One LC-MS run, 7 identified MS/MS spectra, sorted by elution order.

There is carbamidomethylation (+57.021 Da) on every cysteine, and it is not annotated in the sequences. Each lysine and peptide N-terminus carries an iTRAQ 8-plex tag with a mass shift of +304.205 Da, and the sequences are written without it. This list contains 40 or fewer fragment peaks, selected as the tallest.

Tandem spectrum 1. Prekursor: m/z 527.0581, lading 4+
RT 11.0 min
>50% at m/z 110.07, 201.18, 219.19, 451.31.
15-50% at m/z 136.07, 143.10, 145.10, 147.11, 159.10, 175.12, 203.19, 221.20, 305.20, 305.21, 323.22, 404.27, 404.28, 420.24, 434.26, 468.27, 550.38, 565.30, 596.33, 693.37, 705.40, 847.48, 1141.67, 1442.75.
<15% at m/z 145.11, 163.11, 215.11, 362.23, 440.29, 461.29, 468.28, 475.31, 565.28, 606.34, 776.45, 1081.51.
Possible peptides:
1. VAVRPEANEDGIVK | 0.99
PTMs: only the fixed ones
Chemical formula: C78[13C]14H157N25[15N]2O28
Error: -3.3 ppm
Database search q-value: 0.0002
Neutral mass: 2104.203 Da
Marked peaks:
y1: 451.31
y2: 550.38
b1: 404.28
b2: 475.31
b8: 1141.67
b10++: 693.37
b11: 1442.75
whole tag: 305.21

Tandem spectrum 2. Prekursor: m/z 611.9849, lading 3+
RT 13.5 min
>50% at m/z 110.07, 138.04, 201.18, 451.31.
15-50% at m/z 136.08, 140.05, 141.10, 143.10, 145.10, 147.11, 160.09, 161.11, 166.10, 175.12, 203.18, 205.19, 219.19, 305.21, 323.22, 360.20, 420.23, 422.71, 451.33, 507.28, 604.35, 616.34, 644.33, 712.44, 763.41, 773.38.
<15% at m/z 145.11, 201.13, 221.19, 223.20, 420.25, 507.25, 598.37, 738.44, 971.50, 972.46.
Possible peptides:
1. DSHEAQVQFALER | 0.99
PTMs: only the fixed ones
Chemical formula: C72[13C]7H124N23[15N]O26
Error: +0.3 ppm
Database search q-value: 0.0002
Neutral mass: 1832.933 Da
Marked peaks:
y1: 175.12
y6: 763.41
b1: 420.23
b2: 507.28
b3: 644.33
b4: 773.38
b5++: 422.71
b6: 972.46
a3: 616.34
imm(H): 110.07

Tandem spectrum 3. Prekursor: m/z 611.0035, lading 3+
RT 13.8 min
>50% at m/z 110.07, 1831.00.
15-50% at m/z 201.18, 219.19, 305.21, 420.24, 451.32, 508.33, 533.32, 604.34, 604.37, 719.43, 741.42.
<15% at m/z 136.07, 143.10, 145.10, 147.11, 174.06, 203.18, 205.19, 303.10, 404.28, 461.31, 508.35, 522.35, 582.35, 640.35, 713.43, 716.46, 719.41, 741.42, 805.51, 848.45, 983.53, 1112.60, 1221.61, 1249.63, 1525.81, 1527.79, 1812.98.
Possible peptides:
1. DLAHIEEHMK | 0.99
PTMs: only the fixed ones
Chemical formula: C66[13C]14H131N21[15N]2O23S
Error: -1.8 ppm
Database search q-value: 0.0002
Neutral mass: 1829.989 Da
Marked peaks:
y1: 451.32
y2: 582.35
y3: 719.41
y4: 848.45
b1: 420.24
b2: 533.32
b3: 604.37
b4: 741.42
b6: 983.53
b7: 1112.60
b8: 1249.63
imm(H): 110.07
whole tag: 305.21

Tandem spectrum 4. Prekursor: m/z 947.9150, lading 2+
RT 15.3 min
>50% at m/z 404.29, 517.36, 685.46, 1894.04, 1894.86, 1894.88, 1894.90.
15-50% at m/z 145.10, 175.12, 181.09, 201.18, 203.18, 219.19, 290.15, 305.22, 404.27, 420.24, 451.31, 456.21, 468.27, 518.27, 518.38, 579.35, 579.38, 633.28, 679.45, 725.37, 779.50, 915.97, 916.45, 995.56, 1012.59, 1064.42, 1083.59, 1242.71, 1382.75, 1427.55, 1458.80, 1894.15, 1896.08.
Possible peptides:
1. YTFDDSNDDIDDR | 0.90
PTMs: only the fixed ones
Chemical formula: C72[13C]7H115N20[15N]O33
Error: -0.9 ppm
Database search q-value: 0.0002
Taxon: Arachis hypogaea
Neutral mass: 1893.815 Da
Marked peaks:
y1: 175.12
y2: 290.15
y4: 518.27
y5: 633.28
y9: 1064.42
y12: 1427.55
b1: 468.27
whole tag: 305.22

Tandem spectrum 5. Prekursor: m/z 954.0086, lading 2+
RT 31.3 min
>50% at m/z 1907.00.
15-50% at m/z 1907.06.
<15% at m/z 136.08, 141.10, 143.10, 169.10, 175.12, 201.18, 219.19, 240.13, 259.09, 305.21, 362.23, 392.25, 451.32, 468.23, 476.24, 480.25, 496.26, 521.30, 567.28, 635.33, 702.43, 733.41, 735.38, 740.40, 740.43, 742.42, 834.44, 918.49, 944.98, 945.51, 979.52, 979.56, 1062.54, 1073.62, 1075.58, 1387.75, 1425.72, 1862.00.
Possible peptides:
1. SENAQLEELLTAER | 0.90
PTMs: only the fixed ones
Chemical formula: C73[13C]7H135N22[15N]O30
Error: +4.0 ppm
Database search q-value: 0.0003
Taxon: Arachis hypogaea
Neutral mass: 1906.003 Da
Marked peaks:
y1: 175.12
y4: 476.24
y6: 702.43
b1: 392.25
b3: 635.33
b5: 834.44
parent: 1907.00

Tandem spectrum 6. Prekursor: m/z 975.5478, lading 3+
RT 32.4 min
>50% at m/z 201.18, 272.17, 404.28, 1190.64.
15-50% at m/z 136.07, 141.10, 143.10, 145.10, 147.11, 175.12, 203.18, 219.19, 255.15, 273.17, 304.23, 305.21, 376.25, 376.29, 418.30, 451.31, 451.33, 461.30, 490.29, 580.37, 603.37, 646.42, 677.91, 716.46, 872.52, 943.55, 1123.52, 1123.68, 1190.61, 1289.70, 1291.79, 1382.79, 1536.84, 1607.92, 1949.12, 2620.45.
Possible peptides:
1. AKVESVCPGVVSCADILAITAR | 0.90
PTMs: only the fixed ones
Chemical formula: C112[13C]14H218N34[15N]2O38S2
Error: +4.5 ppm
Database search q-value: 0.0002
Neutral mass: 2923.622 Da
Marked peaks:
y1: 175.12
y8: 872.52
y9: 943.55
y11: 1190.61
y12: 1289.70
b1: 376.25
b5: 1123.68
b7: 1382.79
b9: 1536.84
b6-NH3++: 603.37

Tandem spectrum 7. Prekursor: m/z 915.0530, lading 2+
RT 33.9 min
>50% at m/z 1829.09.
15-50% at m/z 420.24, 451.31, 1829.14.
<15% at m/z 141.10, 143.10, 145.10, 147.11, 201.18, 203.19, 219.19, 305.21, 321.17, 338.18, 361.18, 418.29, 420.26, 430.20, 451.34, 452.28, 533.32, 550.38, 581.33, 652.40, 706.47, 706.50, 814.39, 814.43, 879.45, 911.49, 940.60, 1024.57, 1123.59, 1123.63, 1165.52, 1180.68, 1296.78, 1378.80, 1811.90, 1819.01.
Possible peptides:
1. DIFSSGLVGVVK | 0.99
PTMs: only the fixed ones
Chemical formula: C70[13C]14H141N19[15N]2O23
Error: -0.3 ppm
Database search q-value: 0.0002
Neutral mass: 1828.091 Da
Marked peaks:
y1: 451.31
y2: 550.38
y4: 706.47
y10: 1296.78
b1: 420.24
b2: 533.32
b6: 911.49
b7: 1024.57
b8: 1123.63
b11: 1378.80
a3: 652.40
parent: 1829.09
whole tag: 305.21

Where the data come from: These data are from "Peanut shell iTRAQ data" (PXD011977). The biological material was derived from Arachis hypogaea. Sample conditions: run type: fraction series; material: shell; extract: high-pH reversed-phase peptide fraction; itraq channels: mixed treatment conditions. Proteolytic enzyme: trypsin. MS used: TripleTOF 5600.